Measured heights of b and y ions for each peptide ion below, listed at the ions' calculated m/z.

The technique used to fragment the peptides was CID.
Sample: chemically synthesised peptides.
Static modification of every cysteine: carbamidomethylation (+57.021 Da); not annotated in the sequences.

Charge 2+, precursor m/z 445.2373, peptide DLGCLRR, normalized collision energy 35
175.119;4 = y1
229.118;1 = b2
286.140;1 = b3
331.182;5 = y5 2+
331.220;5 = y2
358.181;1 = b6 2+
387.724;100 = y6 2+
559.254;1 = b5
604.335;1 = y4
661.356;1 = y5
715.356;4 = b6

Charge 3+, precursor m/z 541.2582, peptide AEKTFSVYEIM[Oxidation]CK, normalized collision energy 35
165.095;1 = b3 2+
201.087;4 = b2
227.593;1 = y3 2+
284.135;8 = y4 2+
289.153;1 = b5 2+
307.143;12 = y2
329.182;4 = b3
332.669;2 = b6 2+
348.656;6 = y5 2+
382.203;10 = b7 2+
430.188;100 = y6 2+
430.230;100 = b4
454.179;38 = y3
463.735;29 = b8 2+
479.722;7 = y7 2+
523.238;22 = y8 2+
528.256;43 = b9 2+
567.263;55 = y4
577.298;4 = b5
584.798;16 = b10 2+
596.772;1 = y9 2+
647.296;3 = y10 2+
658.316;6 = b11 2+
664.330;11 = b6
696.305;57 = y5
711.344;15 = y11 2+
738.331;6 = b12 2+
763.398;58 = b7
775.865;2 = y12 2+
859.369;35 = y6
926.462;8 = b8
958.437;1 = y7
1045.469;1 = y8
1055.504;7 = b9
1168.589;1 = b10
1293.585;1 = y10

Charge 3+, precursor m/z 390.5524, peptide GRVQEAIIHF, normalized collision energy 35
152.076;1 = y2 2+
157.103;1 = b3 2+
166.086;17 = y1
208.618;1 = y3 2+
214.130;3 = b2
221.132;6 = b4 2+
265.160;16 = y4 2+
285.653;22 = b5 2+
300.679;15 = y5 2+
303.145;8 = y2
313.198;7 = b3
321.172;73 = b6 2+
365.200;3 = y6 2+
377.714;92 = b7 2+
416.229;82 = y3
429.229;2 = y7 2+
434.256;3 = b8 2+
441.257;9 = b4
478.764;2 = y8 2+
502.785;22 = b9 2+
529.313;100 = y4
570.299;13 = b5
600.350;23 = y5
641.337;17 = b6
729.393;6 = y6
754.421;1 = b7
867.505;1 = b8